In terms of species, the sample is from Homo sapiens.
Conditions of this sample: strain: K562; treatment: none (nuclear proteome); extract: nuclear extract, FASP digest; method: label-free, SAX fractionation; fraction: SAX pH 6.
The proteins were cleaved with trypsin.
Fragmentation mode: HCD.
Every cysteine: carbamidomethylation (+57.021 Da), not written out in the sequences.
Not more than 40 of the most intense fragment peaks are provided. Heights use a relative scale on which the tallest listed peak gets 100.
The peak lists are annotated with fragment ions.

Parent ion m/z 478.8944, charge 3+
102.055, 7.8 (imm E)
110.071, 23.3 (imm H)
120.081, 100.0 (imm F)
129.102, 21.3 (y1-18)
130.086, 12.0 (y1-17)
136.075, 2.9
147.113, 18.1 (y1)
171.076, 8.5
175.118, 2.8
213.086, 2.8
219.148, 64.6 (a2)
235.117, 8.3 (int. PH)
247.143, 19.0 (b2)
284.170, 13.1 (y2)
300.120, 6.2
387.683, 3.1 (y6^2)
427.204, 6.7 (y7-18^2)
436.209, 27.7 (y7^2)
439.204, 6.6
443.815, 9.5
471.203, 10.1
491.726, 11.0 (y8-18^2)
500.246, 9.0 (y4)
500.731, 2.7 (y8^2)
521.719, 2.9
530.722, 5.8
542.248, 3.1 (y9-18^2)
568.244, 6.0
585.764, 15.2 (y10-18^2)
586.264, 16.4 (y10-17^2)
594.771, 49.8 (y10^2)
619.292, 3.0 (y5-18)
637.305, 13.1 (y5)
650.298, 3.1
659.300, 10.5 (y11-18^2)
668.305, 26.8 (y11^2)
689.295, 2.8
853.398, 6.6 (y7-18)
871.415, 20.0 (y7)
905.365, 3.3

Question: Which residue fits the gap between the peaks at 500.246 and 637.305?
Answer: The distance between the peaks is 137.059, which fits the residue mass of histidine (H), 137.059.

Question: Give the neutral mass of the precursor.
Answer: Subtract 1.00728 from the m/z and multiply the result by 3: 1433.661 Da.

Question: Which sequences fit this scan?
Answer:
  VFSTEPHHSEHK [0.99]

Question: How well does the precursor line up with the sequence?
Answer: Expected m/z 478.8969; deviation -5.2 ppm.

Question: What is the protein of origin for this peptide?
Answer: Little elongation complex subunit 1 (ICE1, Q9Y2F5), residues 663 to 674.